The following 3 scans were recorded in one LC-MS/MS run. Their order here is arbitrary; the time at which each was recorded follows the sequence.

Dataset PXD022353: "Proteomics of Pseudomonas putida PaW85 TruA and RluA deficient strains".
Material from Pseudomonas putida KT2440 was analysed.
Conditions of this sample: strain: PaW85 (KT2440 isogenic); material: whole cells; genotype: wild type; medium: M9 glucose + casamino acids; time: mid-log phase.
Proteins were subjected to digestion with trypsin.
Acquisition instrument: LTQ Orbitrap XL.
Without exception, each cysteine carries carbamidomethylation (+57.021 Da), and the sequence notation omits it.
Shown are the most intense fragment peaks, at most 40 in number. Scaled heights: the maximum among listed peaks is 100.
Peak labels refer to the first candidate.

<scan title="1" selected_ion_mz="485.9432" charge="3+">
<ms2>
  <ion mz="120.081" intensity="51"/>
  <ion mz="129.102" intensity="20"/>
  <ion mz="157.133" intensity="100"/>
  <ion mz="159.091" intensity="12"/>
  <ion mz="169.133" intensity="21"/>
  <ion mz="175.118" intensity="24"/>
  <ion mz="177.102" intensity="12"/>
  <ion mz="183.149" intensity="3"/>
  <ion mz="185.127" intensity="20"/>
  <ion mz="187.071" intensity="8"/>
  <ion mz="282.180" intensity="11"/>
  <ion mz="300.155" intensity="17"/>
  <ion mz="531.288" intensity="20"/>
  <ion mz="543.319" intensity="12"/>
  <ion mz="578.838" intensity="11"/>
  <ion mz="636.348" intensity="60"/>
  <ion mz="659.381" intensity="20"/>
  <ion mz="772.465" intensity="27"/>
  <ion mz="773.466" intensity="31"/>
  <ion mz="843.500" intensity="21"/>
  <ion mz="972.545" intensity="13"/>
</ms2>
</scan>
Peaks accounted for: 175.118 = y1 +R | 531.288 = y4 +LQD | 659.381 = y5 +K | 772.465 = y6 +L | 843.500 = y7 +A | 972.545 = y8 +E | 543.319 = y9^2 +L | 578.838 = y10^2 +A | 636.348 = y11^2 +D | 185.127 = b2 +AL | 300.155 = b3 +D | 157.133 = a2 | 187.071 = internal DA
First choice: ALDALEALKLQDR (0.99)
Retention time: 152.3 min

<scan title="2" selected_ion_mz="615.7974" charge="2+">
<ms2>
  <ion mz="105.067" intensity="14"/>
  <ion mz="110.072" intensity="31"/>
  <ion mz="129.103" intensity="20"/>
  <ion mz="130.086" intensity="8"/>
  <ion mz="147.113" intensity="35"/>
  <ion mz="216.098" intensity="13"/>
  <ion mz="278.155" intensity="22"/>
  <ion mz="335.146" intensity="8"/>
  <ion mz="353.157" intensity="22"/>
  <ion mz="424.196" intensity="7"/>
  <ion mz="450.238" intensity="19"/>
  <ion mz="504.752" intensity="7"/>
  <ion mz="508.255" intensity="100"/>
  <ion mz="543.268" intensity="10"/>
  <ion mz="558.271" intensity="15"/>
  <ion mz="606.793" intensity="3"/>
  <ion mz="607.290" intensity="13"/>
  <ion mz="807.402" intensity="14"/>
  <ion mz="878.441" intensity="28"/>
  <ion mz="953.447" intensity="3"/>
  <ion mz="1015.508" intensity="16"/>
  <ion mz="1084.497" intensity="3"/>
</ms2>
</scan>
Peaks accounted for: 147.113 = y1 +K | 278.155 = y2 +M | 450.238 = y4 +TA | 807.402 = y7 +NKD | 878.441 = y8 +A | 1015.508 = y9 +H | 508.255 = y9^2 | 216.098 = b2 +SQ | 353.157 = b3 +H | 424.196 = b4 +A | 953.447 = b9 | 1084.497 = b10 +M | 129.103 = y1-H2O | 130.086 = y1-NH3 | 335.146 = b3-H2O | 606.793 = precursor-H2O^2 | 607.290 = precursor-NH3^2 | 110.072 = H immonium
First choice: SQHANKDTAMK (0.99)
Retention time: 22.7 min

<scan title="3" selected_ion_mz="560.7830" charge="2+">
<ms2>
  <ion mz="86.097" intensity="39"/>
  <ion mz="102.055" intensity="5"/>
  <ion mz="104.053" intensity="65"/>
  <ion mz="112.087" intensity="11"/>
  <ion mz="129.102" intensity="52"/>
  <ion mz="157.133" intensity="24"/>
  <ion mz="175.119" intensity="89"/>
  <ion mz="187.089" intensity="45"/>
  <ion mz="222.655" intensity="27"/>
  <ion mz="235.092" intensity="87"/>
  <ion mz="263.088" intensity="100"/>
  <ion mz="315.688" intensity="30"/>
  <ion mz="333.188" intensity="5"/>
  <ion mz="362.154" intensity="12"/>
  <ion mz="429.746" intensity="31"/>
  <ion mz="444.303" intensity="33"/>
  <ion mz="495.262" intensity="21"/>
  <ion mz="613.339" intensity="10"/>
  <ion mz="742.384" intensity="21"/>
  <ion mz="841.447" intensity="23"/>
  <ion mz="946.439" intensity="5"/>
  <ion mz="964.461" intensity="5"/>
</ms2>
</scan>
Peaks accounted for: 175.119 = y1 +R | 444.303 = y3 +LR | 315.688 = y5^2 +AD | 429.746 = y7^2 +VE | 495.262 = y8^2 +M | 263.088 = b2 +MM | 362.154 = b3 +V | 946.439 = b8 | 613.339 = y5-NH3 | 742.384 = y6-NH3 | 841.447 = y7-NH3 | 235.092 = a2 | 86.097 = L/I immonium | 102.055 = E immonium | 104.053 = M immonium | 112.087 = R-NH3 immonium
First choice: MMVEADLRR (0.99)
Retention time: 76.6 min